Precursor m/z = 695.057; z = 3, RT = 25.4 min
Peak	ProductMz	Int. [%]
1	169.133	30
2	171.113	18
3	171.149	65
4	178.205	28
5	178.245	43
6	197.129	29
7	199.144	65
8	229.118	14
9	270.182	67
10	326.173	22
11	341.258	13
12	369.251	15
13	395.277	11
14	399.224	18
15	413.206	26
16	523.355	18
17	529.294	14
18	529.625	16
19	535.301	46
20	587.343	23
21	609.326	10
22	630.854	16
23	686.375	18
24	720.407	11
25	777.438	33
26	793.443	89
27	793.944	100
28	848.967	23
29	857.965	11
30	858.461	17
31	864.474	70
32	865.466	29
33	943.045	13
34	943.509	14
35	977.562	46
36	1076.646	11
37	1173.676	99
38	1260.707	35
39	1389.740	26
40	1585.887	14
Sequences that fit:
1. VVAVEPVESPVLSGGKPGPHK	99%
PTMs: none
Molecular formula: C94H155N25O28
Calculated mass: 2082.1473 Da
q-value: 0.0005
Precursor neutral mass: 2082.149 Da
Order not shown by the fragments: P6-V7, P10-V11, G15-K16, P17-K21
Ions assigned: 793.944 -> y16(2+) iso1; 1173.676 -> y12; 793.443 -> y16(2+); 864.474 -> y9; 270.182 -> b3; 171.149 -> a2; 199.144 -> b2; 977.562 -> y10; 535.301 -> y5; 1260.707 -> y13; 777.438 -> y8; 169.133 -> internal PV-28; 197.129 -> internal PV; 413.206 -> internal PVES; 1389.740 -> y14; 848.967 -> y17-18(2+); 587.343 -> y12(2+); 326.173 -> internal VEP; 399.224 -> internal VAVE; 686.375 -> y14-18(2+); 171.113 -> internal VA; 858.461 -> y17(2+) iso1; 630.854 -> y13(2+); 369.251 -> b4; 1585.887 -> y16; 229.118 -> internal VE; 341.258 -> a4; 857.965 -> y17(2+); 720.407 -> y7; 609.326 -> internal PVESPV

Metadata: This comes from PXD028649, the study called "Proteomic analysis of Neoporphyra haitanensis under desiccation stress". The sample comes from Pyropia haitanensis. Conditions of this sample: material: thalli; treatment: desiccation to 5% relative water content. Enzyme used for proteolysis: trypsin. Which instrument and fragmentation? Orbitrap Fusion Lumos and HCD.